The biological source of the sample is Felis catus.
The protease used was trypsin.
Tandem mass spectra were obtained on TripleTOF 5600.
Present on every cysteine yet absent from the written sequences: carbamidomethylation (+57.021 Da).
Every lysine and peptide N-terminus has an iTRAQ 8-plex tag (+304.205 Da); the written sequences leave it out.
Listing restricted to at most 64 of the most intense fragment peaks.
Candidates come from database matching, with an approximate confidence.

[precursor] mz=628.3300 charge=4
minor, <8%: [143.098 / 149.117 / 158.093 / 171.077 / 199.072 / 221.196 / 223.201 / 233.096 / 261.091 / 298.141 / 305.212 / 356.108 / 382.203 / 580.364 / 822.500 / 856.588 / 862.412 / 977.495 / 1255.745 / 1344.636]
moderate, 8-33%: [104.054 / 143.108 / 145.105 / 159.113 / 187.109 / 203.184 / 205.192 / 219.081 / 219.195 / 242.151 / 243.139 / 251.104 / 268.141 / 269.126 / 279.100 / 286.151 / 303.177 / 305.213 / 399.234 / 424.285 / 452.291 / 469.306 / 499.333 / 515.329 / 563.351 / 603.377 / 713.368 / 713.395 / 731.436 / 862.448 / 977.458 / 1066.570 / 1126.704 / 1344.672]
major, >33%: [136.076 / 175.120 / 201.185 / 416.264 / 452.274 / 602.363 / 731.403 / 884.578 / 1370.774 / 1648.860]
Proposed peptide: FKLEEDYDMESVLQR - near certain, 99%
Precursor error: -3.0 ppm; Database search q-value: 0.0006; Taxon: Felis catus; Measured neutral mass: 2509.291 Da; Order not fixed by the main ion series: none
Assigned peaks:
y1 +R: 175.120
y2 +Q: 303.177
y3 +L: 416.264
y4 +V: 515.329
y5 +S: 602.363
y6 +E: 731.403
y7 +M: 862.448
y8 +D: 977.458
b1 +F: 452.274
b2 +K: 884.578
b3(2+) +L: 499.333
b4 +E: 1126.704
b5 +E: 1255.745
b6 +D: 1370.774
b8 +YD: 1648.860
y1-NH3: 158.093
y2-NH3: 286.151
y3-NH3: 399.234
y6-H2O: 713.395
a1: 424.285
a2: 856.588
internal-SV-CO: 159.113
internal-SV: 187.109
internal-ME-CO: 233.096
internal-LQ: 242.151
internal-ME: 261.091
immonium M: 104.054
immonium Y: 136.076
intact tag: 305.212